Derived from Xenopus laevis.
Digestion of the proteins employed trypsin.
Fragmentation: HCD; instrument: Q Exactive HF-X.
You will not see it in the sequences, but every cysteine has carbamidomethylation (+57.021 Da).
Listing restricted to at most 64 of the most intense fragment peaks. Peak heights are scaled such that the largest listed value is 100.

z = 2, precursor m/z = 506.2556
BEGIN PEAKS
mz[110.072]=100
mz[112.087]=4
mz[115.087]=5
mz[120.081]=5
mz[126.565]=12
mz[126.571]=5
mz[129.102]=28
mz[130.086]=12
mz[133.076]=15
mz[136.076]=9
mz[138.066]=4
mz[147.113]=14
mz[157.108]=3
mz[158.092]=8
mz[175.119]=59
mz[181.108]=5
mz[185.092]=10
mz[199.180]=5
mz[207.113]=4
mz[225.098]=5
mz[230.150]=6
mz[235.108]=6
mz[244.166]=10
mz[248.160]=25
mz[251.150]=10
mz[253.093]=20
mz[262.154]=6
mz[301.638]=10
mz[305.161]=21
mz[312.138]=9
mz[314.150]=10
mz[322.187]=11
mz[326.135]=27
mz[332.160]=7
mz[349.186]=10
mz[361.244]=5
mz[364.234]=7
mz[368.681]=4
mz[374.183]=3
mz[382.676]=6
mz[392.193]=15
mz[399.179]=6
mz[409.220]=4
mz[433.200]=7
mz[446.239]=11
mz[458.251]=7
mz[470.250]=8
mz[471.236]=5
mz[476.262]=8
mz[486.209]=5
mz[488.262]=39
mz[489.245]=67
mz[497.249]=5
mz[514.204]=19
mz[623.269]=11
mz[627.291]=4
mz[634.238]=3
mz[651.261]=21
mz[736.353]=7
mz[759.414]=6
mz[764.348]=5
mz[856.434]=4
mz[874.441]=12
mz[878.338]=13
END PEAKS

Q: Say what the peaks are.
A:
110.07 imm. H
120.08 imm. F
129.10 y1-H2O
130.09 y1-NH3
147.11 y1
225.10 a2
230.15 y2-H2O
248.16 y2
253.09 b2
326.14 b5++
361.24 y3
382.68 b6++
399.18 int. FNH
433.20 b7++
486.21 a4
497.25 parent-H2O++
514.20 b4
623.27 a5
634.24 b5-NH3
651.26 b5
736.35 a6
759.41 y6
764.35 b6
856.43 y7-H2O
874.44 y7

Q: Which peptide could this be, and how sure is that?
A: HDFNHLTK
Confidence: 0.99